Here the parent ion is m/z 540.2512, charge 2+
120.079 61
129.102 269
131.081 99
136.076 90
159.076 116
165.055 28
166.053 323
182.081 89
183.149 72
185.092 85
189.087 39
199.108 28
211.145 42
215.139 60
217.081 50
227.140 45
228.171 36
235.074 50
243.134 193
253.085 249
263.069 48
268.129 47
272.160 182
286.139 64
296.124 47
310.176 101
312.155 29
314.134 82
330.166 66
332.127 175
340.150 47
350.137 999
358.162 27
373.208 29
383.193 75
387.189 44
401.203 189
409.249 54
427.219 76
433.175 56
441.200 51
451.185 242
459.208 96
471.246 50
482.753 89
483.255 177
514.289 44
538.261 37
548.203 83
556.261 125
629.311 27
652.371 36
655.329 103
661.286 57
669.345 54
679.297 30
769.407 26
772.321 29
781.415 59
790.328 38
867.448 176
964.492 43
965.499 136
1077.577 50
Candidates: {"SAIELDTPSM(ox)": "very high, 99%"}
Modified residues: oxidation on M10
Calculated mass: 1078.4852 Da
Precursor mass error: +2.4 ppm
Explained intensity: 64%
Bond coverage: 8 of 9
Protein: Alanyl-tRNA editing protein Aarsd1 (AARSD1, Q9BTE6)
Location: 137-146
Peak annotations: y3 at 350.137; y1 at 166.053; y2 at 253.085; y4 at 451.185; internal-IE at 243.134; b4 at 401.203; b3 at 272.160; y3-H2O at 332.127; b2 at 159.076; a2 at 131.081; internal-ELDT at 459.208; internal-PS at 185.092; y5-H2O at 548.203; internal-DTP at 314.134; b4-H2O at 383.193; internal-LDT at 330.166; y3-CH4SO at 286.139; internal-IE-CO at 215.139; y6-H2O at 661.286; y4-H2O at 433.175; y2-H2O at 235.074; internal-IELD at 471.246; internal-DT at 217.081; internal-ELD-H2O at 340.150; internal-DTP-H2O at 296.124; b5 at 514.289; y4-CH4SO at 387.189; y2-CH4SO at 189.087; y7-H2O at 790.328; y6 at 679.297; internal-LDT-H2O at 312.155; a4 at 373.208; internal-TP at 199.108; internal-ELD at 358.162; b6 at 629.311
Probable second peptide in the scan: LPSEIEVKY/2 at m/z 539.30, with y1 at 182.081; b2 at 211.145; y2 at 310.176; b4 at 427.219; b6 at 669.345; y7 at 867.448; y8 at 964.492

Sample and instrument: The specimen is from Homo sapiens. The peptides were measured without protease digestion. The data come from Q Exactive.